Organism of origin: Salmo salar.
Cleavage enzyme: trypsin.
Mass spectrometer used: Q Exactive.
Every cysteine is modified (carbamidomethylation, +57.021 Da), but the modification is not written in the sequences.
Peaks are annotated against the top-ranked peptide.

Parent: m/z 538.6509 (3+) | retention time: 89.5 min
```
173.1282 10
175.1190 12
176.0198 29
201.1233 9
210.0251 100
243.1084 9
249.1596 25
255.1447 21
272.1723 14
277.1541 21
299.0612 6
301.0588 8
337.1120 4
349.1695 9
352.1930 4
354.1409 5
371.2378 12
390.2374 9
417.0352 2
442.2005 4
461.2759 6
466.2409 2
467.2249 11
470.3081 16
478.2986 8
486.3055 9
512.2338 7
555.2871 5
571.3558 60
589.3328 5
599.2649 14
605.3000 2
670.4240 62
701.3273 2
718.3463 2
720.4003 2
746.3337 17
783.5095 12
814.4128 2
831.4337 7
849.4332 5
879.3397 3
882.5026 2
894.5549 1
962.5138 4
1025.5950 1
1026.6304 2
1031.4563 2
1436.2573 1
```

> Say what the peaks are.
int. VT-CO at 173.1282 | y(1)+ at 175.1190 | int. VT at 201.1233 | int. QN at 243.1084 | a(2)+ at 249.1596 | y(2)-NH3+ at 255.1447 | y(2)+ at 272.1723 | b(2)+ at 277.1541 | y(3)+ at 371.2378 | b(3)+ at 390.2374 | int. AQNQ at 442.2005 | b(4)+ at 461.2759 | y(4)+ at 470.3081 | y(5)+ at 571.3558 | b(5)+ at 589.3328 | y(6)+ at 670.4240 | y(7)+ at 783.5095 | b(7)-NH3+ at 814.4128 | b(7)+ at 831.4337

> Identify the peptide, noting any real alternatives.
* LYLAQNQIVTVVPR	99%

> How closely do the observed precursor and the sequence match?
Against the calculated m/z of 538.6506, the error is +0.5 ppm.

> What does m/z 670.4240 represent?
The annotation at m/z 670.4240 is y(6)+, which stands for the last 6 residues (VTVVPR), charge 1+.

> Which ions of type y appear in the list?
y1, y2, y3, y4, y5, y6 and y7.